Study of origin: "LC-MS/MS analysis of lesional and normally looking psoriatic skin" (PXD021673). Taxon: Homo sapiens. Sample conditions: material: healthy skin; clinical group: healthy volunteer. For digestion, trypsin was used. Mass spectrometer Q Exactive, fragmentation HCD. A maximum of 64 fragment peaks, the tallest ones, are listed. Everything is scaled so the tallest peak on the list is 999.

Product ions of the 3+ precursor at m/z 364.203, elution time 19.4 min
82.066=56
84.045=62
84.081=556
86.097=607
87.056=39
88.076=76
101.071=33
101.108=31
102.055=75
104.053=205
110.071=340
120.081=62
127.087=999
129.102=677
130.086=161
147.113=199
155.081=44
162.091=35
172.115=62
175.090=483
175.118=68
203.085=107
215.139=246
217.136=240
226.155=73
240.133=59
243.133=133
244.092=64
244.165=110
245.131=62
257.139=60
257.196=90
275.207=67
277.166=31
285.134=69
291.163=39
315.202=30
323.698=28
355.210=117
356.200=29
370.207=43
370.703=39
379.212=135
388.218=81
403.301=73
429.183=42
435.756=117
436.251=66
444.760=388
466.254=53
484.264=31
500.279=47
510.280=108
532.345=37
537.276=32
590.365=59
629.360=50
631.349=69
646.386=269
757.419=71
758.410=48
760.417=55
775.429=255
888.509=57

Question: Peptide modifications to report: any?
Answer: No, nothing to report.

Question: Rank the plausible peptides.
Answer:
1. AMLENEKKK	very strong

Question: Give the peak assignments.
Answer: imm. E-H2O (84.045), imm. K-NH3 (84.081), imm. L/I (86.097), imm. N (87.056), imm. K (101.108), imm. E (102.055), imm. M (104.053), y1-H2O (129.102), y1-NH3 (130.086), y1 (147.113), a2 (175.090), b2 (203.085), LE-CO internal (215.139), ML-CO internal (217.136), LE internal (243.133), EN internal (244.092), ML internal (245.131), y2-H2O (257.196), y2 (275.207), y5^2 (323.698), y6-H2O^2 (379.212), y6^2 (388.218), y3 (403.301), y7-H2O^2 (435.756), y7-NH3^2 (436.251), y7^2 (444.760), NEKK internal (500.279), y8^2 (510.280), y4 (532.345), y5-NH3 (629.360), y5 (646.386), y6-H2O (757.419), y6-NH3 (758.410), y6 (775.429), y7 (888.509)

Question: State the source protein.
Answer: Moesin (MSN, P26038), residues 321 to 329.

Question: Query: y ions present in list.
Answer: y1, y2, y3, y4, y5, y6, y7 and y8.